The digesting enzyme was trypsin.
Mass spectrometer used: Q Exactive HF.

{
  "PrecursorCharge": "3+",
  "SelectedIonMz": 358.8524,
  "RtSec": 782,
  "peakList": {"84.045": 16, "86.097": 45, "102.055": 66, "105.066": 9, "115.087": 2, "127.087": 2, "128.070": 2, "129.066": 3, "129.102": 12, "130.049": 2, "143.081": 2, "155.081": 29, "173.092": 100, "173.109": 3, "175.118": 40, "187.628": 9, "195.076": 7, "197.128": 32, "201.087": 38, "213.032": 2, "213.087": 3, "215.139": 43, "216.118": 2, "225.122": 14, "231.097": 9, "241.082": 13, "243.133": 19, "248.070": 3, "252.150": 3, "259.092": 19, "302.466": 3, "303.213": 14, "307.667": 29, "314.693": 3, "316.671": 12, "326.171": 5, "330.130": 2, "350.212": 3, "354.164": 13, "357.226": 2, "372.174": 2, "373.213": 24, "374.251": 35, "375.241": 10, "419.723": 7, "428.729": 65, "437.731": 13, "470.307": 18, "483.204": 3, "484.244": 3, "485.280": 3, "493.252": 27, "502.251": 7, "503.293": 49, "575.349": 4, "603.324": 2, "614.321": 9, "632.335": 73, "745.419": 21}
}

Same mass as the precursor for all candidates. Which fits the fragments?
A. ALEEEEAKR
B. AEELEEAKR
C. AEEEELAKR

B, sequence AEELEEAKR. Matched b and y ions stand at 9 for A, 14 for B and 10 for C.

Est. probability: 99%
Peak labels:
175.118 y1+ +R
303.213 y2+ +K
374.251 y3+ +A
187.628 y3++
503.293 y4+ +E
252.150 y4++
632.335 y5+ +E
316.671 y5++
745.419 y6+ +L
373.213 y6++
437.731 y7++ +E
502.251 y8++ +E
201.087 b2+ +AE
330.130 b3+ +E
357.226 y3-NH3+
485.280 y4-H2O+
614.321 y5-H2O+
307.667 y5-H2O++
428.729 y7-H2O++
493.252 y8-H2O++
173.092 a2+
215.139 internal-EL-CO
225.122 internal-EL-H2O
231.097 internal-EE-CO
241.082 internal-EE-H2O
243.133 internal-EL
259.092 internal-EE
354.164 internal-EEL-H2O
372.174 internal-EEL
84.045 imm. E-H2O
86.097 imm. L/I
102.055 imm. E